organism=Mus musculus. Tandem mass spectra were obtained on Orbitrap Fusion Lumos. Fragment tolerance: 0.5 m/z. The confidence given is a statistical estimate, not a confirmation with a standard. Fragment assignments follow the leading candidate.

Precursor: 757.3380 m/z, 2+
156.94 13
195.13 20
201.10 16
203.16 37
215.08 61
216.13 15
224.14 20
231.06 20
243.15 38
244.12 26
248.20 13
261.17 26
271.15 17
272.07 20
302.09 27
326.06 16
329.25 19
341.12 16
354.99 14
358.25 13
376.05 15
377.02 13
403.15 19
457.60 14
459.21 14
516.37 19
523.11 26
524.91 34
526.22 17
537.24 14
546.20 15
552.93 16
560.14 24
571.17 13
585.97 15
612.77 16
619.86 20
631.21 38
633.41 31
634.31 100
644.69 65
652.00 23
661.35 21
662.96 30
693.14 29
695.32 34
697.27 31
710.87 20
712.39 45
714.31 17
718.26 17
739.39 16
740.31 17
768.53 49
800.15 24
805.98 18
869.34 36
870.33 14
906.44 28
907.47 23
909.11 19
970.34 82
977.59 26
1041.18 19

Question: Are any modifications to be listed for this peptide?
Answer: Yes: oxidation on M11.

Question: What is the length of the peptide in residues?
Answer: Number of residues: 15.

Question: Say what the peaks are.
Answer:
- 215.08: a2
- 243.15: b2
- 261.17: y3
- 376.05: y4
- 523.11: y5
- 526.22: b5-H2O
- 585.97: y12^2
- 695.32: y7
- 714.31: b7-H2O
- 869.34: y9
- 870.33: y9+i
- 970.34: y10

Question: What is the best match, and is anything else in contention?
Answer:
* IETEATSSATM[+15.9949]DGGK (high)

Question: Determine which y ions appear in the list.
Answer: y3, y4, y5, y7, y9, y10 and y12.

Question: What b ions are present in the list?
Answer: b2.